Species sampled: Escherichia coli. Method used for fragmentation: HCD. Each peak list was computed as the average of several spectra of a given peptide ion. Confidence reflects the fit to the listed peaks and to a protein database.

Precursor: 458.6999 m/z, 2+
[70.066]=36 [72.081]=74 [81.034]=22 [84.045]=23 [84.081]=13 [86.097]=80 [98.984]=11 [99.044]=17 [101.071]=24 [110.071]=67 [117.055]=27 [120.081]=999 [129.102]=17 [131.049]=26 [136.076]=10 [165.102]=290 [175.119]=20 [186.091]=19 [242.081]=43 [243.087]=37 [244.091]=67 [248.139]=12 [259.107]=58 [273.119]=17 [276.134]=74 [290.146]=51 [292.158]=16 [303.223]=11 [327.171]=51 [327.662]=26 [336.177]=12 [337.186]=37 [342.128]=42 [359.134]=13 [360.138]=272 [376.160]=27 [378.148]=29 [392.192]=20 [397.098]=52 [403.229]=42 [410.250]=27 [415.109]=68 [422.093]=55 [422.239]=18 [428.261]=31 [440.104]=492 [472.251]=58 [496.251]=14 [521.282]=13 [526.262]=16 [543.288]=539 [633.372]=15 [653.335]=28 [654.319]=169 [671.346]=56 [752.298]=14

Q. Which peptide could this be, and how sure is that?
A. FQAS[Phospho]LRD
Est. probability: 99%

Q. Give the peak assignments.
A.
  84.05 imm(Q-NH3)
  86.10 imm(L/I)
  101.07 imm(Q)
  120.08 imm(F)
  248.14 a2
  259.11 b2-NH3
  273.12 y2-NH3
  276.13 b2
  290.15 y2
  336.18 y6-H3PO4 2+
  376.16 y6-H2O 2+
  392.19 b6 2+
  403.23 y3
  472.25 y4-H3PO4
  543.29 y5-H3PO4
  671.35 y6-H3PO4
  752.30 y6-NH3

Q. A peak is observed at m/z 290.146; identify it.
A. It is y2 at m/z 290.146: the last 2 residues (RD), charge 1+.

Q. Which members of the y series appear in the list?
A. y2 and y3.